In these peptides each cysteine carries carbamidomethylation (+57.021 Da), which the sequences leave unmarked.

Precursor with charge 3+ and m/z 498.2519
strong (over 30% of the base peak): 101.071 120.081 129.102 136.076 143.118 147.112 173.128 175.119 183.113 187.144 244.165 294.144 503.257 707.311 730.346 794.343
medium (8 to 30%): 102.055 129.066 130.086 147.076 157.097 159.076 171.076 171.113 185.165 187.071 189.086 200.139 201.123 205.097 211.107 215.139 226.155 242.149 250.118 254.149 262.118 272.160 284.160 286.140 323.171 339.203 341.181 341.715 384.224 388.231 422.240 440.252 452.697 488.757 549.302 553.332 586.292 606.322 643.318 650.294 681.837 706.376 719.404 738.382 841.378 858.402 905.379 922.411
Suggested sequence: VGLTSIQSGM(+15.99)DNVR
Confidence: confident, 99%
Chemical formula: C60H105N19O23S
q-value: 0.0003
Source protein: Ferredoxin--nitrite reductase, chloroplastic (Mp_3g24720, A0AAF6B4F9)
Ions assigned: Imm-Q (101.071); a2 (129.102); b2 (157.097); y1 (175.119); GLT-18 internal (254.149); GLT internal (272.160); y3 (388.231); b5-18 (440.252); y8-18^2 (452.697); y4 (503.257); b6-18 (553.332); y5-64 (586.292); y6-64 (643.318); y5 (650.294); y6 (707.311); y7-64 (730.346); y7 (794.343); y8-64 (858.402); y8-17 (905.379); y8 (922.411)

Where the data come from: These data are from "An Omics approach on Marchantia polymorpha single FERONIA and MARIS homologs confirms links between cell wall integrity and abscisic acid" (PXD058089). Source species: Marchantia polymorpha. Conditions of this sample: run type: fraction series; material: thallus with rhizoids; pooled conditions: Tak-1, Tak-2, Mpfer-1, Mpmri-1; extract: strong cation exchange fractionation; fraction: SCX fraction 6. Proteins were subjected to digestion with trypsin. Note that the data were acquired on Q Exactive Plus with HCD fragmentation.